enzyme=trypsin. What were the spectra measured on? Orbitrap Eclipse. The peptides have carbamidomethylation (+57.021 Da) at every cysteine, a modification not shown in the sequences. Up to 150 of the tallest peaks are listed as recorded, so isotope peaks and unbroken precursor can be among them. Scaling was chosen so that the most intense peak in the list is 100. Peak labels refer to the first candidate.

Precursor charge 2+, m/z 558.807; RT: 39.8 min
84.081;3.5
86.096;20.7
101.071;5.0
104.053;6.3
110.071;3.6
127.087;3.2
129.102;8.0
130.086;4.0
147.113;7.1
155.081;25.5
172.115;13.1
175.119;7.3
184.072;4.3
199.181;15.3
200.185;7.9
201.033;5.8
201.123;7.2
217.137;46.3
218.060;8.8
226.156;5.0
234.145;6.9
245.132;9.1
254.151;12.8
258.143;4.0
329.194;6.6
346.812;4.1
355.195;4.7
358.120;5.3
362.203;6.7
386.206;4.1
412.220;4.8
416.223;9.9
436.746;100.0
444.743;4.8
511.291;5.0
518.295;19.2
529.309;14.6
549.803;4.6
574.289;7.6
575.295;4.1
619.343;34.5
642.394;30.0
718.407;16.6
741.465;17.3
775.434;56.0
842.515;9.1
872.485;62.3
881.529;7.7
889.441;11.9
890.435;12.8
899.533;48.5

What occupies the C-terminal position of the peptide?
Lysine, i.e. K.

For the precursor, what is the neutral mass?
Taking the proton mass 1.00728 off the m/z and then multiplying by 2 gives 1115.599 Da.

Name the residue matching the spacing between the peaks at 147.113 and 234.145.
A residue mass of 87.032, that of serine (S), matches the observed gap of 87.032.

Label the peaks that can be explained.
147.113 -> y1, 234.145 -> y2, 362.203 -> y3, 518.295 -> y5, 619.343 -> y6, 718.407 -> y7, 775.434 -> y8, 872.485 -> y9, 436.746 -> y9 2+, 245.132 -> b2, 129.102 -> y1-H2O, 130.086 -> y1-NH3, 217.137 -> a2, 549.803 -> p-H2O 2+, 127.087 -> internal PG-CO, 155.081 -> internal PG, 201.123 -> internal VT, 254.151 -> internal PGV, 258.143 -> internal GVT, 386.206 -> internal TGVQ, 412.220 -> internal PGVTG, 511.291 -> internal PGVTGV, 84.081 -> immonium K-NH3, 86.096 -> immonium L/I, 101.071 -> immonium Q, 104.053 -> immonium M

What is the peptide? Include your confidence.
1) MLPGVTGVQSK: 0.99

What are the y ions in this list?
y1, y2, y3, y5, y6, y7, y8 and y9.

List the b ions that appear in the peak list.
b2.